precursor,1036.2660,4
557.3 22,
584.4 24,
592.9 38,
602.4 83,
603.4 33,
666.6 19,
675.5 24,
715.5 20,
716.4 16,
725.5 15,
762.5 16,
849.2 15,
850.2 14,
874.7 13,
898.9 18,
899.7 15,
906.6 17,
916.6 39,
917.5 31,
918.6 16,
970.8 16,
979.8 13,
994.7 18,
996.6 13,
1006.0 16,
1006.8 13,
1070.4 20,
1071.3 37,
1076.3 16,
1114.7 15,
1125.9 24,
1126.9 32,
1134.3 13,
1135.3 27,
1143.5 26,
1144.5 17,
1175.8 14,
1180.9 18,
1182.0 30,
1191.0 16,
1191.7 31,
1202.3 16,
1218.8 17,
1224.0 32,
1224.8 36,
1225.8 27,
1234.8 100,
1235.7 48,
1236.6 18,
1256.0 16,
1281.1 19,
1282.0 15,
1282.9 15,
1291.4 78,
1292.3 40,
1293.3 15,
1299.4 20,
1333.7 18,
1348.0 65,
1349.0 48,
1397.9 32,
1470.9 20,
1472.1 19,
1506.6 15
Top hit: NNNEKDMALTAFVLISLQEAKDIC(cam)EEQVNSLPGSITK plus a sodium ion in place of a proton (+21.982 Da), site not determined
Confidence: 90%
Alternatives: none
Taxon: Homo sapiens
Fragment annotation: 1234.8 (y22^2 or b22^2), 602.4 (y6), 1291.4 (b23^2 or y23^2), 1348.0 (y24^2), 916.6 (y9), 603.4 (y6+i), 1182.0 (y32^3), 675.5 (b12^2), 584.4 (y6-H2O), 1470.9 (y26^2), 715.5 (y7), 898.9 (y24^3), 906.6 (y16^2), 1076.3 (b28^3 or y29^3), 1006.0 (y18^2), 1506.6 (y27^2)

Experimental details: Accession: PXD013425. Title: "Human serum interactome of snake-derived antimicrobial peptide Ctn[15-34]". The origin of the sample is Homo sapiens. Proteolysis: trypsin. Measured on LTQ Orbitrap Velos (CID). MS2 resolution: low (0.5 m/z tolerance).